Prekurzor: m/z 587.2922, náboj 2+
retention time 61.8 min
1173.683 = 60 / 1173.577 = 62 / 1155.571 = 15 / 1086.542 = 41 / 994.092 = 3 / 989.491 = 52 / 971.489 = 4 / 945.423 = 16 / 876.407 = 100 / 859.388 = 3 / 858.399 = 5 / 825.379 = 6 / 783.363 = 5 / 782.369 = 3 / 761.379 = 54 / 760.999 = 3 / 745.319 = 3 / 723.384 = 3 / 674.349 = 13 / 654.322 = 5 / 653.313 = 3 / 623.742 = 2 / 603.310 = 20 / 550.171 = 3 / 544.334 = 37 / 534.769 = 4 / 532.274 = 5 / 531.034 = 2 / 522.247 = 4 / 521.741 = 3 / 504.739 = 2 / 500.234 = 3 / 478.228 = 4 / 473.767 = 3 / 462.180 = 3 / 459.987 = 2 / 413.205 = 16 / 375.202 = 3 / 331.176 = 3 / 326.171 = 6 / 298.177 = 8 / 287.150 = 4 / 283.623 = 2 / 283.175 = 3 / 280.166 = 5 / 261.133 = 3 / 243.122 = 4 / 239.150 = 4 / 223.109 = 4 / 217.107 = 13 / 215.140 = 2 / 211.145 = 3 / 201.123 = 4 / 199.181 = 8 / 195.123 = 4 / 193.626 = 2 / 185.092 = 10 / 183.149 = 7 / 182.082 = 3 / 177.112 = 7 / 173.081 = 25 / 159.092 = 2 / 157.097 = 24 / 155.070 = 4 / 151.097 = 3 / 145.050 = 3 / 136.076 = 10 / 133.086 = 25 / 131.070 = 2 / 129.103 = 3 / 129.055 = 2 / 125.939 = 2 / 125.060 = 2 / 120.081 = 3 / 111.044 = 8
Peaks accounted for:
a2	157.097
int(PL-CO)	183.149
b2	185.092
int(PL)	211.145
b3-H2O	280.166
b3	298.177
int(PLD)	326.171
b4	413.205
b5	500.234
b10++	521.741
y4	532.274
y10-H2O++	534.769
y5	603.310
y6	674.349
y7	761.379
y8-H2O	858.399
y8-NH3	859.388
y8	876.407
y9-H2O	971.489
y9	989.491
y10	1086.542
parent	1173.577
ID: SPLDSAARDEL - high
PTMs: none
Formula: C48H80N14O20
Monoisotopic mass: 1172.5673 Da
Matched intensity: 56%
Backbone bonds with an ion: 8 of 10
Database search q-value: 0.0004
Protein match: Procollagen galactosyltransferase 1 (COLGALT1, Q8NBJ5)
Protein positions: 612-622
Species: Homo sapiens
Measured neutral mass: 1172.570 Da
Order taken from the database: R8-E10

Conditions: The sample was sourced from Homo sapiens. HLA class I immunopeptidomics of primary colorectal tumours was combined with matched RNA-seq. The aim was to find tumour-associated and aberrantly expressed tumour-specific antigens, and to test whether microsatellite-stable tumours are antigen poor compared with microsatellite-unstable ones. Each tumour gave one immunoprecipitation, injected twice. Sample conditions: material: primary tumor tissue (colon); clinical group: colorectal adenocarcinoma; extract: HLA class I peptides (W6/32 immunoprecipitation). There was no protease digestion in this experiment. Tandem mass spectra were obtained on Orbitrap Ascend.